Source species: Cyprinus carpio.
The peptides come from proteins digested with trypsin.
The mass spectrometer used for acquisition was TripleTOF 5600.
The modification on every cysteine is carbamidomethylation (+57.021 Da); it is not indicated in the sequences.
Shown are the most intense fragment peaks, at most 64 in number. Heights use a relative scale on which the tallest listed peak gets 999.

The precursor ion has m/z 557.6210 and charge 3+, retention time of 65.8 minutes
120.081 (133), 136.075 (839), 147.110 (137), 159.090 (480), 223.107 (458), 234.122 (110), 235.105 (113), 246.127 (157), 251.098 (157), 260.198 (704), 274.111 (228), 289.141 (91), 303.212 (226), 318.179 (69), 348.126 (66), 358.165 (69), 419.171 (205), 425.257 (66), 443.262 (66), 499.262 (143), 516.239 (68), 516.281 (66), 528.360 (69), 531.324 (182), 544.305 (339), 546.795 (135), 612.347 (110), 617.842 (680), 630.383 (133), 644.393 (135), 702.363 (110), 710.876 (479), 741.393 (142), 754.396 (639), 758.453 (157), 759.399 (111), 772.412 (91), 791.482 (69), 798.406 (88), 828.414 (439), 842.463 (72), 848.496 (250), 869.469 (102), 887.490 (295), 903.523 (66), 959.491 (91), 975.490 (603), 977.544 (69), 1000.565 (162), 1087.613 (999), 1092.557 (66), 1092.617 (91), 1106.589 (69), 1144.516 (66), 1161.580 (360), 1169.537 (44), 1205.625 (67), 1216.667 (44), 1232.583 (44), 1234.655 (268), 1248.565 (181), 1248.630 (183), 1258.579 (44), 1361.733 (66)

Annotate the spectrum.
y1 +K (147.110) | y2 +L (260.198) | y5 +RVD (630.383) | y6 +Q (758.453) | y7 +E (887.490) | y8 +L (1000.565) | y9 +S (1087.613) | y9^2 (544.305) | y10 +F (1234.655) | y10^2 (617.842) | y11^2 +W (710.876) | y12^2 +S (754.396) | b2 +YS (251.098) | y7-H2O (869.469) | y10-H2O (1216.667) | y11-NH3^2 (702.363) | b3-H2O (419.171) | a2 (223.107) | FS internal (235.105) | QRVD internal (499.262) | imm(F) (120.081) | imm(Y) (136.075) | imm(W) (159.090)

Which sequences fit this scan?
YSWFSLEQRVDLK (99%)

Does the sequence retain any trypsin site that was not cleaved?
It contains 1, located after R9.